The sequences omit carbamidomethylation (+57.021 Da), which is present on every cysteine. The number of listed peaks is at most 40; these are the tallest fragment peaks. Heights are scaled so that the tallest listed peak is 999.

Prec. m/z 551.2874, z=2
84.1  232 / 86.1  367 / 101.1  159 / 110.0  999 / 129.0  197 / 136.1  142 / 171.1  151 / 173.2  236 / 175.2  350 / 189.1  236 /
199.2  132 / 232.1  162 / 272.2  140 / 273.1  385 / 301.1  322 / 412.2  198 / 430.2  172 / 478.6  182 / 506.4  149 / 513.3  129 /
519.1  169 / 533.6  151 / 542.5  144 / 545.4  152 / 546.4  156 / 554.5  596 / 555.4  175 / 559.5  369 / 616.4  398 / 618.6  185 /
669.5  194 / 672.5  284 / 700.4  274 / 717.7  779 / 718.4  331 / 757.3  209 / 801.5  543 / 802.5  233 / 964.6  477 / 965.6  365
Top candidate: HYELPTVSR
Confidence: very strong
Modified residues: none
Precursor error: -1.1 ppm
Backbone bonds with an ion: 5 of 8
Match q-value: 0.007
Source protein: Uncharacterized protein (TGME49_281650, S8F3L8)
Protein positions: 573-581
Organism: Toxoplasma gondii
Neutral mass: 1100.560 Da
Stretches of unproven order: P5-S8
Interpreted peaks: imm L/I = 86.1; imm Y = 136.1; y1 = 175.2; b4^2+ = 272.2; a2 = 273.1; b2 = 301.1; b3-H2O = 412.2; b3 = 430.2; precursor-H2O^2+ = 542.5; y5 = 559.5; y6 = 672.5; y7 = 801.5; y7 isotope = 802.5; y8 = 964.6; y8 isotope = 965.6

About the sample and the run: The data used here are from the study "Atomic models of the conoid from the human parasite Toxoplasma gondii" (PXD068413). organism=Toxoplasma gondii. Protein digestion was performed with trypsin. Instrument | Orbitrap Eclipse. MS2 resolution: low (0.5 m/z tolerance).